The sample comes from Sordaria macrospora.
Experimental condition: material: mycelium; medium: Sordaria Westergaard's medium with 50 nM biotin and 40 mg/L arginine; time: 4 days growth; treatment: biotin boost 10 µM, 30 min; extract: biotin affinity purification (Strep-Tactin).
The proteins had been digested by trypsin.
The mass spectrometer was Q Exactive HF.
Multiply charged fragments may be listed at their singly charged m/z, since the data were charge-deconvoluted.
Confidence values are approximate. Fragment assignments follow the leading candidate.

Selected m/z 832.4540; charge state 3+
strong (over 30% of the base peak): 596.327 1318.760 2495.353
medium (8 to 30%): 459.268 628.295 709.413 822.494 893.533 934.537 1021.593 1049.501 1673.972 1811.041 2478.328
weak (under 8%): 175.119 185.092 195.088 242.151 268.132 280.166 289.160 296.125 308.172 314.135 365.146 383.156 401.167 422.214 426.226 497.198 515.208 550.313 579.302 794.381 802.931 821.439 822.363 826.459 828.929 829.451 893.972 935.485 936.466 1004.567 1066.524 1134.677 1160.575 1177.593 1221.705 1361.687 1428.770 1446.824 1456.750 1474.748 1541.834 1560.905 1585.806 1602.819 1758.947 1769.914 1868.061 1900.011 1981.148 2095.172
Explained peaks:
m/z 175.119: y1 +R
m/z 289.160: y2 +N
m/z 459.268: y4 +GL
m/z 596.327: y5 +H
m/z 709.413: y6 +I
m/z 822.494: y7 +L
m/z 893.533: y8 +A
m/z 1021.593: y9 +Q
m/z 1134.677: y10 +I
m/z 1221.705: y11 +S
m/z 1318.760: y12 +P
m/z 1560.905: y14 +NK
m/z 1673.972: y15 +L
m/z 1811.041: y16 +H
m/z 1868.061: y17 +G
m/z 934.537: y17 2+
m/z 1981.148: y18 +L
m/z 2095.172: y19 +N
m/z 314.135: b3 +[-17.0265]-QTT
m/z 401.167: b4 +S
m/z 515.208: b5 +N
m/z 628.295: b6 +L
m/z 822.363: b8 +GH
m/z 1049.501: b10 +LN
m/z 1177.593: b11 +K
m/z 1361.687: b13 +PS
m/z 1474.748: b14 +I
m/z 1602.819: b15 +Q
m/z 893.972: b17 2+ +AL
m/z 1900.011: b18 +I
m/z 579.302: y5-NH3
m/z 1004.567: y9-NH3
m/z 296.125: b3-H2O
m/z 383.156: b4-H2O
m/z 497.198: b5-H2O
m/z 1160.575: b11-NH3
m/z 1456.750: b14-H2O
m/z 1585.806: b15-NH3
m/z 828.929: b16-NH3 2+
m/z 1769.914: b17-NH3
m/z 185.092: a2
m/z 794.381: a8
m/z 826.459: prec-H2O 3+
m/z 2495.353: prec
m/z 195.088: int. GH
m/z 242.151: int. IQ
m/z 308.172: int. LGH
m/z 422.214: int. NLGH
Assignment: [-17.0265]-QTTSNLGHLNKPSIQALIHGLNR
Confidence: 99%
Chemical formula: C108H179N35O33 | Error: -0.1 ppm | Bond coverage: 19 of 22 | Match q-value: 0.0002 | Protein's organism: Sordaria macrospora | Measured neutral mass: 2494.340 Da | Order not shown by the fragments: Q1-T3, G20-L21